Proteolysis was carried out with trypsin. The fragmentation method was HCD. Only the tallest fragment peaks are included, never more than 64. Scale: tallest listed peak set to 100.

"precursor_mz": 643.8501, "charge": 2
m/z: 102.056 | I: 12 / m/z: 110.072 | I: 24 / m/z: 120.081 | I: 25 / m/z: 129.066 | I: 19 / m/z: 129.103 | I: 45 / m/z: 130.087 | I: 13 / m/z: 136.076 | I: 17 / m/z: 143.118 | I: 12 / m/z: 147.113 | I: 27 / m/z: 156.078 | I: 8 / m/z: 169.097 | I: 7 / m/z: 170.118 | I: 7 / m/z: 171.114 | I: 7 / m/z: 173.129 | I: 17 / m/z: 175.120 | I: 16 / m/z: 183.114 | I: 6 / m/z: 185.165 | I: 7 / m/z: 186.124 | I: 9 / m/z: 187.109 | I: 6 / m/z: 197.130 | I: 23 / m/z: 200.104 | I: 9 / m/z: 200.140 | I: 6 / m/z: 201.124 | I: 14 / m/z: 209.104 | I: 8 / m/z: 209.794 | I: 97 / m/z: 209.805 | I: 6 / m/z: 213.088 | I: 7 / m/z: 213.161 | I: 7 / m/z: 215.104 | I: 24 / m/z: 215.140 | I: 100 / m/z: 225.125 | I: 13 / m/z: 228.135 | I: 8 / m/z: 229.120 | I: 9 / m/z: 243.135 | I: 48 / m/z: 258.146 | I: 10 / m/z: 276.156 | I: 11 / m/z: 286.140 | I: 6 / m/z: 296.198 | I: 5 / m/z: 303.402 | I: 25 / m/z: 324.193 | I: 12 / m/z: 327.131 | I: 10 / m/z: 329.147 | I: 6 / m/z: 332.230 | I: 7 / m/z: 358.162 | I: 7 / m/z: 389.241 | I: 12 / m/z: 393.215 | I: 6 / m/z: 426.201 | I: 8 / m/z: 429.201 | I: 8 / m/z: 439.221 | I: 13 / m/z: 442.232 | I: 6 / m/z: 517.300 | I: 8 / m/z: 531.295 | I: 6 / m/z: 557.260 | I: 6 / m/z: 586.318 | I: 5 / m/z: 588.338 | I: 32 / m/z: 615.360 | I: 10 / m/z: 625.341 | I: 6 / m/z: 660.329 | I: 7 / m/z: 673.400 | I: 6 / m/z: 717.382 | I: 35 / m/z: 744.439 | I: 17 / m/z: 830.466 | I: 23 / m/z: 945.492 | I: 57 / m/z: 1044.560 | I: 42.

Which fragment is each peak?
y1 +K 147.11
y2 +E 276.16
y3 +L 389.24
y4 +Q 517.30
y5 +A 588.34
y6 +E 717.38
y7 +L 830.47
y8 +D 945.49
y9 +V 1044.56
b2 +EI 243.14
y1-H2O 129.10
y1-NH3 130.09
y2-H2O 258.15
b2-H2O 225.13
b3-H2O 324.19
b4-H2O 439.22
a1 102.06
a2 215.14
internal-IV-CO 185.17
internal-VD-CO 187.11
internal-AQ 200.10
internal-DL-CO 201.12
internal-IV 213.16
internal-VD 215.10
internal-DL 229.12
internal-EAQ 329.15
internal-DLE 358.16
internal-DLEA 429.20
internal-LEAQ 442.23

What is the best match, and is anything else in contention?
- EIVDLEAQLEK	99%

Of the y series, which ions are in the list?
y1, y2, y3, y4, y5, y6, y7, y8 and y9.

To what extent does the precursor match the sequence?
The error is +7.1 ppm, given a calculated m/z of 643.8456.

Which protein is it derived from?
V-type proton ATPase subunit a (Vha100-5, Q9VKF6), residues 95 to 105.